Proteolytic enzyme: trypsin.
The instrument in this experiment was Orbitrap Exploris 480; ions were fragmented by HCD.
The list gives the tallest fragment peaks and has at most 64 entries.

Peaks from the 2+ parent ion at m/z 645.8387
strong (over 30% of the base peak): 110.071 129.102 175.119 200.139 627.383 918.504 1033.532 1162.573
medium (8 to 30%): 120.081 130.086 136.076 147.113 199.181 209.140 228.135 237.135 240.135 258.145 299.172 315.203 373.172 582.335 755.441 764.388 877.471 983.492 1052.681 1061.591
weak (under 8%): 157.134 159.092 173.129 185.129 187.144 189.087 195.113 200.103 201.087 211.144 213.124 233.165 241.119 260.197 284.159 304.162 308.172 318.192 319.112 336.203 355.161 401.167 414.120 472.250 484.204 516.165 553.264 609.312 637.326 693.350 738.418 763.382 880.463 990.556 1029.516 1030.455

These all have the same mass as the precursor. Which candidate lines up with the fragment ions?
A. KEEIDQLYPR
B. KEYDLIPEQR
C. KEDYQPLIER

Candidate C. Matching the b and y ions to the spectrum gives 4 for A, 5 for B and 9 for C.

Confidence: confident
Annotation: immonium Y = 136.076; y_1+ = 175.119; b_2-H2O+ = 240.135; b_2-NH3+ = 241.119; b_2+ = 258.145; y_2+ = 304.162; b_3-H2O+ = 355.161; b_3+ = 373.172; y_5+ = 627.383; p-NH3++ = 637.326; y_6-NH3+ = 738.418; y_6+ = 755.441; y_7+ = 918.504; y_8+ = 1033.532; y_9+ = 1162.573